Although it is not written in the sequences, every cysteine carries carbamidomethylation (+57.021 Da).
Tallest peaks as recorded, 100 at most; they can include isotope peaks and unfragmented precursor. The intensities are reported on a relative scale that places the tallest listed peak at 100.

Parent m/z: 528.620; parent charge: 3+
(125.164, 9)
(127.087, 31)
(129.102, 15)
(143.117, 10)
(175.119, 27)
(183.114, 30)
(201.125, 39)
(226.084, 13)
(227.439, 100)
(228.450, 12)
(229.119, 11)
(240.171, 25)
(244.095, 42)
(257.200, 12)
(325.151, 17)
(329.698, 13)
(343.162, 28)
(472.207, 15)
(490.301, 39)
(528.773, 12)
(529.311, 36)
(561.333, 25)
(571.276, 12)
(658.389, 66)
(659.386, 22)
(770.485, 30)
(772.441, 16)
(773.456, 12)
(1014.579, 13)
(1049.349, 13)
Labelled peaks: 175.12 y1, 490.30 y4, 561.33 y5, 658.39 y6, 329.70 y6^2, 772.44 y7, 229.12 b2, 343.16 b3, 472.21 b4, 571.28 b5, 325.15 b3-H2O, 201.13 a2, 226.08 int(NE-H2O), 244.10 int(NE)
Proposed peptide: EVNEVIQNPATITR
Probability: 99%
Runners-up: nothing close
Chemical formula: C67H114N20O24
Share of listed intensity explained: 49%
Cleavages seen: 9 of 13
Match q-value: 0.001
Source protein: E3 ubiquitin-protein ligase ARIH1 (ARIH1, Q9Y4X5)
Taxon: Homo sapiens
Measured neutral mass: 1582.838 Da
Residues the ladder does not order: E1-V2, I6-Q7, T11-T13

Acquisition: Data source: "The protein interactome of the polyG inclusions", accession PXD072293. Source organism: Homo sapiens. The sample: strain: HEK293T; material: cells; genotype: nuclear polyG-EGFP overexpression; treatment: transfection with polyG-EGFP plasmid; time: 48 hours post transfection; extract: purified sarcosyl-insoluble inclusion fraction. Proteolysis was carried out with trypsin. Instrument: timsTOF Pro (fragmentation by HCD).